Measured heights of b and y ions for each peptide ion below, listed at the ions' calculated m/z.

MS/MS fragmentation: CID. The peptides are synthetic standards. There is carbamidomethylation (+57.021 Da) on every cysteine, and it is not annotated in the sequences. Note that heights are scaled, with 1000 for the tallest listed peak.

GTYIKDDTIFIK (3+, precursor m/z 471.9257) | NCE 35
159.076 | 50 (b2); 260.197 | 30 (y2); 407.265 | 90 (y3); 435.224 | 10 (b4); 447.714 | 30 (b8^2+);
490.277 | 50 (y8^2+); 504.256 | 20 (b9^2+); 520.349 | 40 (y4); 546.819 | 130 (y9^2+); 621.397 | 20 (y5);
628.350 | 1000 (y10^2+); 894.420 | 10 (b8)

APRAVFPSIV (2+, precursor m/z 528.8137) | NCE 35
231.170 | 40 (y2); 370.216 | 20 (b7^2+); 413.732 | 40 (b8^2+); 415.255 | 210 (y4); 470.274 | 1000 (b9^2+);
493.295 | 10 (y9^2+); 495.304 | 70 (b5); 562.324 | 50 (y5); 642.372 | 230 (b6); 826.457 | 90 (b8);
939.541 | 40 (b9)

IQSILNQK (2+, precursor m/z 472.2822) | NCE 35
242.150 | 290 (b2); 275.171 | 10 (y2); 329.182 | 50 (b3); 389.214 | 100 (y3); 415.740 | 80 (y7^2+);
442.266 | 30 (b4); 502.298 | 100 (y4); 555.350 | 30 (b5); 615.382 | 70 (y5); 702.414 | 1000 (y6);
830.473 | 30 (y7)

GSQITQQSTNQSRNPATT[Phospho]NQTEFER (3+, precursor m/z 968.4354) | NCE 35
273.119 | 10 (b3); 304.162 | 70 (y2); 341.164 | 60 (y5^2+); 386.203 | 120 (b4); 405.193 | 10 (y6^2+);
451.230 | 320 (y3); 462.215 | 90 (y7^2+); 487.251 | 150 (b5); 552.721 | 20 (y8^2+); 580.273 | 240 (y4);
603.245 | 30 (y9^2+); 615.310 | 190 (b6); 638.764 | 400 (y10^2+); 681.320 | 400 (y5); 687.290 | 340 (y11^2+);
708.845 | 120 (b13^2+); 743.368 | 150 (b7); 744.312 | 130 (y12^2+); 765.866 | 260 (b14^2+); 809.379 | 620 (y6);
814.393 | 100 (b15^2+); 822.362 | 170 (y13^2+); 830.400 | 40 (b8); 849.911 | 300 (b16^2+); 865.878 | 440 (y14^2+);
900.435 | 80 (b17^2+); 923.422 | 650 (y7); 929.908 | 980 (y15^2+); 986.929 | 230 (y16^2+); 990.942 | 110 (b18^2+);
1037.453 | 230 (y17^2+); 1045.491 | 120 (b10); 1080.969 | 1000 (y18^2+); 1104.436 | 60 (y8); 1111.993 | 140 (b20^2+);
1144.998 | 160 (y19^2+); 1162.517 | 70 (b21^2+); 1173.549 | 80 (b11); 1205.483 | 140 (y9); 1209.027 | 190 (y20^2+);
1227.038 | 220 (b22^2+); 1259.551 | 1000 (y21^2+); 1260.582 | 230 (b12); 1276.521 | 80 (y10); 1300.572 | 50 (b23^2+);
1316.093 | 300 (y22^2+); 1365.094 | 30 (b24^2+); 1373.573 | 130 (y11); 1380.123 | 10 (y23^2+); 1416.683 | 90 (b13);
1423.639 | 40 (y24^2+); 1487.616 | 30 (y12); 1530.725 | 100 (b14); 1698.815 | 20 (b16)

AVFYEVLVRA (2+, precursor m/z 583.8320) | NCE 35
246.156 | 50 (y2); 318.181 | 10 (b3); 345.224 | 60 (y3); 458.309 | 40 (y4); 481.245 | 10 (b4);
498.779 | 70 (y8^2+); 539.308 | 1000 (b9^2+); 548.313 | 40 (y9^2+); 557.377 | 40 (y5); 610.287 | 20 (b5);
686.420 | 30 (y6); 709.356 | 40 (b6); 822.440 | 70 (b7); 849.483 | 40 (y7); 921.508 | 70 (b8);
996.551 | 50 (y8)

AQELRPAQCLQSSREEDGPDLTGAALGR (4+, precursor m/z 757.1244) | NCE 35
232.140 | 40 (y2); 323.188 | 50 (y7^2+); 329.146 | 30 (b3); 345.224 | 90 (y3); 379.730 | 10 (y8^2+);
416.262 | 180 (y4); 447.743 | 20 (b8^2+); 485.769 | 90 (y10^2+); 487.299 | 210 (y5); 514.280 | 60 (y11^2+);
527.759 | 80 (b9^2+); 544.320 | 950 (y6); 548.604 | 20 (y16^3+); 571.794 | 30 (y12^2+); 584.301 | 140 (b10^2+);
585.625 | 60 (b15^3+); 598.331 | 50 (b5); 628.639 | 30 (b16^3+); 636.315 | 20 (y13^2+); 645.368 | 490 (y7);
648.330 | 90 (b11^2+); 657.996 | 20 (y19^3+); 666.981 | 30 (b17^3+); 685.989 | 60 (b18^3+); 691.846 | 60 (b12^2+);
695.383 | 40 (b6); 700.836 | 30 (y14^2+); 711.339 | 40 (y20^3+); 718.340 | 40 (b19^3+); 735.362 | 110 (b13^2+);
766.421 | 20 (b7); 794.377 | 400 (b21^3+); 810.056 | 70 (y23^3+); 813.412 | 210 (b14^2+); 822.403 | 380 (y16^2+);
828.059 | 1000 (b22^3+); 847.066 | 240 (b23^3+); 862.089 | 90 (y24^3+); 865.919 | 160 (y17^2+); 870.745 | 420 (b24^3+);
873.479 | 40 (y9); 877.934 | 30 (b15^2+); 894.479 | 530 (b8); 899.784 | 80 (y25^3+); 929.948 | 100 (y18^2+);
932.119 | 320 (b26^3+); 942.455 | 340 (b16^2+); 951.126 | 30 (b27^3+); 970.532 | 60 (y10); 985.484 | 10 (y27^3+);
986.490 | 40 (y19^2+); 999.969 | 390 (b17^2+); 1027.553 | 40 (y11); 1028.479 | 270 (b18^2+); 1054.510 | 10 (b9);
1066.505 | 20 (y20^2+); 1077.006 | 10 (b19^2+); 1134.519 | 380 (b20^2+); 1142.580 | 20 (y12); 1167.594 | 20 (b10);
1191.061 | 130 (b21^2+); 1341.133 | 10 (b25^2+)

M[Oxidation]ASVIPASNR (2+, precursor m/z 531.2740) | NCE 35
219.080 | 150 (b2); 306.112 | 50 (b3); 376.194 | 10 (y3); 405.180 | 100 (b4); 447.231 | 10 (y4);
518.264 | 480 (b5); 544.284 | 1000 (y5); 657.368 | 330 (y6); 756.436 | 180 (y7); 843.468 | 200 (y8)

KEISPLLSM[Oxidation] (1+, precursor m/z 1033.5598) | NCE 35
366.169 | 50 (y3); 371.229 | 20 (b3); 458.261 | 80 (b4); 555.314 | 20 (b5); 576.306 | 530 (y5);
663.338 | 220 (y6); 668.398 | 270 (b6); 776.422 | 60 (y7); 781.482 | 1000 (b7); 868.514 | 670 (b8);
905.465 | 50 (y8)

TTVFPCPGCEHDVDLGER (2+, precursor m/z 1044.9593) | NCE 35
361.183 | 20 (y3); 449.239 | 20 (b4); 474.267 | 240 (y4); 589.294 | 60 (y5); 643.768 | 20 (b11^2+);
688.362 | 120 (y6); 692.302 | 210 (y12^2+); 701.282 | 20 (b12^2+); 706.323 | 30 (b6); 772.317 | 50 (y13^2+);
803.389 | 70 (y7); 820.843 | 1000 (y14^2+); 894.377 | 620 (y15^2+); 940.448 | 90 (y8); 943.912 | 100 (y16^2+);
994.435 | 20 (y17^2+); 1020.428 | 20 (b9); 1069.491 | 50 (y9); 1149.470 | 20 (b10); 1229.521 | 20 (y10);
1286.543 | 80 (y11); 1383.596 | 540 (y12); 1401.556 | 60 (b12); 1500.625 | 80 (b13); 1543.626 | 70 (y13);
1615.652 | 170 (b14); 1640.679 | 540 (y14); 1728.736 | 40 (b15); 1787.748 | 30 (y15); 1914.800 | 40 (b17)

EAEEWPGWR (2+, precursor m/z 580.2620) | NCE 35
175.119 | 10 (y1); 330.130 | 20 (b3); 361.198 | 20 (y2); 415.701 | 10 (y6^2+); 418.220 | 50 (y3);
459.172 | 40 (b4); 480.222 | 30 (y7^2+); 515.273 | 1000 (y4); 645.251 | 170 (b5); 701.352 | 210 (y5);
742.304 | 10 (b6); 830.394 | 60 (y6); 959.437 | 30 (y7); 985.405 | 20 (b8)